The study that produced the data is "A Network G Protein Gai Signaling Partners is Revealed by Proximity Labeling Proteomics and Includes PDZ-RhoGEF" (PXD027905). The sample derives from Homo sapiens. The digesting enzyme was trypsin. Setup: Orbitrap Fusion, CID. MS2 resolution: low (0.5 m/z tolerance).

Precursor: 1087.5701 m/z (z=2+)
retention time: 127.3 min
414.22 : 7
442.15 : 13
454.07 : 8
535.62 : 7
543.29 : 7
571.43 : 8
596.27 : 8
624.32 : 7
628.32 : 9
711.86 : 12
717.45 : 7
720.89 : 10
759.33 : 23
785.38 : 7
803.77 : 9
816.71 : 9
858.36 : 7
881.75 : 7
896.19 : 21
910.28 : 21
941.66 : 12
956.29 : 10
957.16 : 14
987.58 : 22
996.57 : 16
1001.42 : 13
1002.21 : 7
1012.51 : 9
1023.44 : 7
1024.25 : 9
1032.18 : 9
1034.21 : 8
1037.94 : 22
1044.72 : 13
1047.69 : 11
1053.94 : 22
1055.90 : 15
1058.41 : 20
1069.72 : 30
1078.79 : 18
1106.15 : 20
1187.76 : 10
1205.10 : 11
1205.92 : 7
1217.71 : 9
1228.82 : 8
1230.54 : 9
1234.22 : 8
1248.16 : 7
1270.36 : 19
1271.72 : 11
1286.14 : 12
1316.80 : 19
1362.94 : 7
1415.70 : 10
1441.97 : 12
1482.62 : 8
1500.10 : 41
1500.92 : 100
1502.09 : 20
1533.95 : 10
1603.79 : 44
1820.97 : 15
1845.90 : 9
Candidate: [TMT6plex]-VLEGMVEENQVNVEVTR (0.99)
Formula: C89[13C]4H157N24[15N]O32S
Precursor error: +0.2 ppm
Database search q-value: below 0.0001
Precursor neutral mass: 2173.126 Da
Residues the ladder does not order: Q10-V11, N12-R17
Interpreted peaks:
414.22 : 7 (a2+)
442.15 : 13 (b2+)
454.07 : 8 (unassigned)
535.62 : 7 (unassigned)
543.29 : 7 (a3+)
571.43 : 8 (b3+)
596.27 : 8 (unassigned)
624.32 : 7 (unassigned)
628.32 : 9 (b4+)
711.86 : 12 (unassigned)
717.45 : 7 (y6+)
720.89 : 10 (unassigned)
759.33 : 23 (b5+)
785.38 : 7 (unassigned)
803.77 : 9 (unassigned)
816.71 : 9 (unassigned)
858.36 : 7 (b6+)
881.75 : 7 (unassigned)
896.19 : 21 (unassigned)
910.28 : 21 (unassigned)
941.66 : 12 (unassigned)
956.29 : 10 (unassigned)
957.16 : 14 (unassigned)
987.58 : 22 (b7+)
996.57 : 16 (unassigned)
1001.42 : 13 (unassigned)
1002.21 : 7 (unassigned)
1012.51 : 9 (unassigned)
1023.44 : 7 (unassigned)
1024.25 : 9 (unassigned)
1032.18 : 9 (unassigned)
1034.21 : 8 (unassigned)
1037.94 : 22 (unassigned)
1044.72 : 13 (unassigned)
1047.69 : 11 (unassigned)
1053.94 : 22 (unassigned)
1055.90 : 15 (unassigned)
1058.41 : 20 (y9+)
1069.72 : 30 (unassigned)
1078.79 : 18 (precursor-H2O++)
1106.15 : 20 (unassigned)
1187.76 : 10 (y10+)
1205.10 : 11 (unassigned)
1205.92 : 7 (unassigned)
1217.71 : 9 (unassigned)
1228.82 : 8 (unassigned)
1230.54 : 9 (b9+)
1234.22 : 8 (unassigned)
1248.16 : 7 (unassigned)
1270.36 : 19 (unassigned)
1271.72 : 11 (unassigned)
1286.14 : 12 (unassigned)
1316.80 : 19 (y11+)
1362.94 : 7 (unassigned)
1415.70 : 10 (y12+)
1441.97 : 12 (unassigned)
1482.62 : 8 (unassigned)
1500.10 : 41 (unassigned)
1500.92 : 100 (unassigned)
1502.09 : 20 (unassigned)
1533.95 : 10 (unassigned)
1603.79 : 44 (y14+)
1820.97 : 15 (unassigned)
1845.90 : 9 (y16+)